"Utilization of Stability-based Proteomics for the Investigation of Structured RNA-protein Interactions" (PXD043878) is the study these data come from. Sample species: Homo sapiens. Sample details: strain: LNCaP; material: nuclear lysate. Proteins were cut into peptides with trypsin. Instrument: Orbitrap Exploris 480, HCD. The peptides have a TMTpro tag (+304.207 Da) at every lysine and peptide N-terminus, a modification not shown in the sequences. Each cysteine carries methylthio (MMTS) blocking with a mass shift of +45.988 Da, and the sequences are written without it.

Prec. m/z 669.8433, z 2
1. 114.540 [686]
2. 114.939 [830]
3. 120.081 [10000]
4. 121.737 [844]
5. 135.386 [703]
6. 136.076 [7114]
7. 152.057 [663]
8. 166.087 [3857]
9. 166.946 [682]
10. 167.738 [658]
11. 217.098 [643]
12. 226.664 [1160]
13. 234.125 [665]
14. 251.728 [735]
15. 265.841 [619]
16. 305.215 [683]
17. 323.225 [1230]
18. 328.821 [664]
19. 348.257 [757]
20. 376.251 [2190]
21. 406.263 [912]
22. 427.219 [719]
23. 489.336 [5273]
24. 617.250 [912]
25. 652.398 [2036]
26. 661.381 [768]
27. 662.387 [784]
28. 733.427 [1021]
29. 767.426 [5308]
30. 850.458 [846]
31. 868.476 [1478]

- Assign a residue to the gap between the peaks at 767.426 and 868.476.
  The interval measures 101.050 and matches threonine (T), residue mass 101.048.

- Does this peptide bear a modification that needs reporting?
  No, nothing to report.

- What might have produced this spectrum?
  {"ALYDTFSAF": "secure, 99%"}

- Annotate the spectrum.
  120.081 Imm-F, 136.076 Imm-Y, 166.087 y1, 305.215 whole tag, 348.257 a1, 376.251 b1, 489.336 b2, 652.398 b3, 767.426 b4, 850.458 b5-H2O, 868.476 b5

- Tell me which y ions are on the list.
  y1.